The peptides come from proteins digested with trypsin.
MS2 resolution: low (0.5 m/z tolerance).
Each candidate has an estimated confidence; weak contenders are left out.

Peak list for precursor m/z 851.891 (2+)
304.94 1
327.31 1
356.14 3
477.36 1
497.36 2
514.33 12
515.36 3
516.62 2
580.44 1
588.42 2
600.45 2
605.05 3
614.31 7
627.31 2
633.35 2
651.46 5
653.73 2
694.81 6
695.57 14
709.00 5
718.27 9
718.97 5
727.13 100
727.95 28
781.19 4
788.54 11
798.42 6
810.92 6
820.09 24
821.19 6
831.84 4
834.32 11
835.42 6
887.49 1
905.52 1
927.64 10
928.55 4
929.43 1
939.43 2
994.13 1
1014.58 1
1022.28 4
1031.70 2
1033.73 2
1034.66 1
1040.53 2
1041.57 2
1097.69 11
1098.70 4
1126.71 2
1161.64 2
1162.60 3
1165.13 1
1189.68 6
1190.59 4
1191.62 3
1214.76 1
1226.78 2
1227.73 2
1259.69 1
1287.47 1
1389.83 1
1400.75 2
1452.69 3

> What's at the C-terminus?
It is arginine (R).

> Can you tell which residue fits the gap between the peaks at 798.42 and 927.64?
The interval measures 129.22 and matches glutamate (E), residue mass 129.04.

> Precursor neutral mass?
The m/z less the proton mass (1.00728), all multiplied by 2, is 1701.767 Da.

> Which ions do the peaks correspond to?
514.33 (y4+), 651.46 (y5+), 798.42 (y6+), 927.64 (y7+), 1097.69 (y9+), 1226.78 (y10+), 1452.69 (y12+), 727.13 (y12++), 1189.68 (b10+), 497.36 (y4-NH3+), 605.05 (y10-H2O++), 718.27 (y12-H2O++), 588.42 (b5-H2O+), 515.36 (y4+ isotope), 928.55 (y7+ isotope), 1098.70 (y9+ isotope), 1190.59 (b10+ isotope), 1227.73 (y10+ isotope)

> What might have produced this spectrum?
SYPEEGLEM(ox)HPLER, probability 99%